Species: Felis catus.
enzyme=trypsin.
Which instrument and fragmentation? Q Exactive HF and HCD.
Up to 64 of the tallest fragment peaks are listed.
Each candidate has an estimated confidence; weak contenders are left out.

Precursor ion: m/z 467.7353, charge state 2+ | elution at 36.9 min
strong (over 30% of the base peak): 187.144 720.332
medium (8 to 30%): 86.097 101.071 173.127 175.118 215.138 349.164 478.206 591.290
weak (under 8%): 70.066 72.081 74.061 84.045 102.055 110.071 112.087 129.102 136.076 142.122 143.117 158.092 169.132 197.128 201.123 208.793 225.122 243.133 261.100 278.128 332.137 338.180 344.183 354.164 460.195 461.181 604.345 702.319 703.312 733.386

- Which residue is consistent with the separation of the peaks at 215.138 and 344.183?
  Spacing 129.045 -> glutamate (E), residue mass 129.043.

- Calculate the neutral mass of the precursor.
  In daltons, 933.456, from (m/z − 1.00728) × 2.

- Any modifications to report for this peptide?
  No modification to report.

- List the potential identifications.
  TLEIEACR
ID confidence: very strong

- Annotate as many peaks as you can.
  175.118 y1 +R; 278.128 y2 +C; 349.164 y3 +A; 478.206 y4 +E; 591.290 y5 +I; 720.332 y6 +E; 215.138 b2 +TL; 344.183 b3 +E; 158.092 y1-NH3; 261.100 y2-NH3; 332.137 y3-NH3; 460.195 y4-H2O; 461.181 y4-NH3; 702.319 y6-H2O; 703.312 y6-NH3; 197.128 b2-H2O; 74.061 a1; 187.144 a2; 225.122 int(LE-H2O); 243.133 int(LE); 84.045 Imm-E-H2O; 86.097 Imm-L/I; 102.055 Imm-E; 112.087 Imm-R-NH3

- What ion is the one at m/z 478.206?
  The identity of the m/z 478.206 peak is y4: the last 4 residues (EACR), charge 1+.